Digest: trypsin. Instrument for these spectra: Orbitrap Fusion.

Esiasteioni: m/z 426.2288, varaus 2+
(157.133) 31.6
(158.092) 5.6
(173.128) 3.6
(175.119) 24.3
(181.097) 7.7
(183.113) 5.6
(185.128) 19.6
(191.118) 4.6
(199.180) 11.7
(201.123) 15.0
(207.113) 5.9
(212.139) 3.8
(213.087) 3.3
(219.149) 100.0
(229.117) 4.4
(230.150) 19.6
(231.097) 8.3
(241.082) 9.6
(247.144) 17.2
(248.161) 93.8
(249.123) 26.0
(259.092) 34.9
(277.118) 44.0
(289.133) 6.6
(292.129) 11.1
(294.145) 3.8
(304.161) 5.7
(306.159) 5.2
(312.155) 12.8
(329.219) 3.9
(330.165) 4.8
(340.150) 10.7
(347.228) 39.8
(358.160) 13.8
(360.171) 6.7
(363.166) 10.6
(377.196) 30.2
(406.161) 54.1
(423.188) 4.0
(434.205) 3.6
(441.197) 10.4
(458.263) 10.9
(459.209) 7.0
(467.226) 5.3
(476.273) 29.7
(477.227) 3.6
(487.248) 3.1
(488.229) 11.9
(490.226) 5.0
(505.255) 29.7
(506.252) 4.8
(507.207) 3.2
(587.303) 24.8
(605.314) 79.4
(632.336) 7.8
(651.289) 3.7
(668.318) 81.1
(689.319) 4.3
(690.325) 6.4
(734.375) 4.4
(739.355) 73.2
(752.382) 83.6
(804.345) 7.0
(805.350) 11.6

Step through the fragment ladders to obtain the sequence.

For the precursor at m/z 426.2288 in charge state 2+, the neutral mass is 850.443 Da.

y ions: C-terminus first, starting mass water plus a proton (19.018):
y2 248.161: +229.143 = a gap that could be K + T
y3 347.228: +99.067 = V
y4 476.273: +129.045 = E
y5 605.314: +129.041 = E
y6 752.382: +147.068 = F
Delta mass, final y ion to intact peptide (MH+): 99.07 = V

The steps fix VFEEV[gap 229.143], where a mass stands for residues that they leave open.

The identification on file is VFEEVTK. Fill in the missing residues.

TK accounts for the 229.143 gap (calc. 229.143).
Its calculated mass is 850.444 Da, and the precursor gives 850.443.

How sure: almost certain
Annotation:
| m/z | ion |
|---|---|
| 173.13 | int(VT-CO) |
| 183.11 | int(VT-H2O) |
| 201.12 | int(VT) |
| 219.15 | a2 |
| 229.12 | int(EV) |
| 230.15 | y2-H2O |
| 231.10 | int(EE-CO) |
| 241.08 | int(EE-H2O) |
| 247.14 | b2 |
| 248.16 | y2 |
| 249.12 | int(FE-CO) |
| 259.09 | int(EE) |
| 277.12 | int(FE) |
| 312.16 | int(EVT-H2O) |
| 329.22 | y3-H2O |
| 330.17 | int(EVT) |
| 340.15 | int(EEV-H2O) |
| 347.23 | y3 |
| 358.16 | int(EEV) |
| 406.16 | int(FEE) |
| 458.26 | y4-H2O |
| 459.21 | int(EEVT) |
| 476.27 | y4 |
| 587.30 | y5-H2O |
| 605.31 | y5 |
| 734.38 | y6-H2O |
| 752.38 | y6 |
Probable second peptide in the scan: IAYQAMR (2+, m/z 426.72): y1 175.12, b2 185.13, y2 306.16, y3 377.20, y4 505.26, y5 668.32, y6 739.36